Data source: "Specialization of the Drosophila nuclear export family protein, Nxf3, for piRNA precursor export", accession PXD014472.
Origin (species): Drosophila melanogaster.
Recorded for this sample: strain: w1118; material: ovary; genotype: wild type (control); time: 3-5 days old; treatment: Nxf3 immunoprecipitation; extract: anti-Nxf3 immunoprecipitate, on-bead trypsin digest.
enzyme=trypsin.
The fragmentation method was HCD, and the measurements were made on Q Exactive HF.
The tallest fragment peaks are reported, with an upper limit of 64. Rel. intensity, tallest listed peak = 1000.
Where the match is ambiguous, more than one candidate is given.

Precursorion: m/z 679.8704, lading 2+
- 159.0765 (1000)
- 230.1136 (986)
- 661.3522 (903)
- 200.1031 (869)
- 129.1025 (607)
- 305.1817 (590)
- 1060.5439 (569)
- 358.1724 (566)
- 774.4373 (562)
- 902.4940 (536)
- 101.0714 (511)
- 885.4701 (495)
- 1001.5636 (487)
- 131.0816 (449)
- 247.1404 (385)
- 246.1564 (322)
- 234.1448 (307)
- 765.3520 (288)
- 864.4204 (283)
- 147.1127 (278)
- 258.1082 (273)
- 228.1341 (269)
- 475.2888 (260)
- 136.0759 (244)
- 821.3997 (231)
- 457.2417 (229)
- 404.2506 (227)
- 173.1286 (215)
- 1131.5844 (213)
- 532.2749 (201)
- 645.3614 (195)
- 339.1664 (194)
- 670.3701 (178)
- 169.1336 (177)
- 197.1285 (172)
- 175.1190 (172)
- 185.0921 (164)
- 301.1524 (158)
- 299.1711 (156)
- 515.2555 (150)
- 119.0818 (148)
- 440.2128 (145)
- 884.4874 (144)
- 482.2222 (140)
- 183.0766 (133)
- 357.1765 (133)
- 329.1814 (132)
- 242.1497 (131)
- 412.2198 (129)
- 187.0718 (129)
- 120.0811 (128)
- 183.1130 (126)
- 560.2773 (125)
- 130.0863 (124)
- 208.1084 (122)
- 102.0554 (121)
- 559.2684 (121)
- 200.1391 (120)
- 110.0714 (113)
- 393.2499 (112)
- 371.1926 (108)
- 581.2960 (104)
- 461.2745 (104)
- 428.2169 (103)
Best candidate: SAAQVQIGEAVASK [0.99]
Modified residues: none; Molecular formula: C57H99N17O21; Precursor mass error: +4.5 ppm; Backbone bonds with an ion: 11 of 13; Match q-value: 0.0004; Source protein: Glycine--tRNA ligase (GlyRS, Q9VUK8); Position in protein: 418-431; Taxon: Drosophila melanogaster; Neutral mass: 1357.726 Da; Order not shown by the fragments: S1-A2, G8-E9
Matched peaks: 147.11 [y(1)]; 234.14 [y(2)]; 305.18 [y(3)]; 404.25 [y(4)]; 475.29 [y(5)]; 661.35 [y(7)]; 774.44 [y(8)]; 902.49 [y(9)]; 1001.56 [y(10)]; 159.08 [b(2)]; 230.11 [b(3)]; 358.17 [b(4)]; 457.24 [b(5)]; 129.10 [y(1)-H2O]; 130.09 [y(1)-NH3]; 884.49 [y(9)-H2O]; 885.47 [y(9)-NH3]; 440.21 [b(5)-NH3]; 131.08 [a(2)]; 187.07 [internal-GE]; 200.10 [internal-AQ]; 200.14 [internal-QV-CO]; 228.13 [internal-QV]; 242.15 [internal-QI]; 258.11 [internal-GEA]; 299.17 [internal-AQV]; 329.18 [internal-AVAS]; 357.18 [internal-GEAV]; 371.19 [internal-IGEA]; 428.22 [internal-QIGE]; 101.07 [Imm-Q]; 102.06 [Imm-E]